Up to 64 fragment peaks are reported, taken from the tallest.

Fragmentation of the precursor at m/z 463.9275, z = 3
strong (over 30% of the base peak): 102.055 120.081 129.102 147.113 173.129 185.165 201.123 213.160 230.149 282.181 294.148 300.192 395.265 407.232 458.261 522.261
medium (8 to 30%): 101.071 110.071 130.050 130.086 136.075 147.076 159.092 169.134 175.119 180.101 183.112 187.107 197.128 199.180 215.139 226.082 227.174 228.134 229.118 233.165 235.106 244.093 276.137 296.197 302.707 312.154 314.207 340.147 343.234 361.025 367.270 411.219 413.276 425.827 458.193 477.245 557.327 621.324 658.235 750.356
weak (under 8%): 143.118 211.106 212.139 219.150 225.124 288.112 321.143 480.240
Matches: {"VLSLLNEVDIM(ox)K": "very strong, 99%"}
Theoretical neutral mass: 1388.7585 Da | Error: +1.6 ppm | Explained intensity: 53% | Bonds covered: 8 of 11 | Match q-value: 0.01 | Taxon: Caenorhabditis elegans | Precursor neutral mass: 1388.761 Da | Residues the ladder does not order: V1-L2, L5-E7
Peaks accounted for: y1 at 147.113; y2 at 294.148; y3 at 407.232; y4 at 522.261; y5 at 621.324; b2 at 213.160; b3 at 300.192; b4 at 413.276; y1-H2O at 129.102; y1-NH3 at 130.086; y2-CH4SO at 230.149; y2-H2O at 276.137; y3-CH4SO at 343.234; y4-CH4SO at 458.261; y5-CH4SO at 557.327; b3-H2O at 282.181; b4-H2O at 395.265; a2 at 185.165; int(LSL-H2O) at 296.197; int(LSL) at 314.207; immonium E at 102.055

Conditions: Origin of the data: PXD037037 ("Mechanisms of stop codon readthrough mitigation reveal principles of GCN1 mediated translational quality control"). The study covers Caenorhabditis elegans and Homo sapiens. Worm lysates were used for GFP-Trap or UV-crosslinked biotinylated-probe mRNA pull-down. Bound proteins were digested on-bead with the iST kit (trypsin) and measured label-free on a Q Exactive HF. Cleavage enzyme: trypsin. Tandem mass spectra were obtained on Q Exactive HF by means of HCD fragmentation.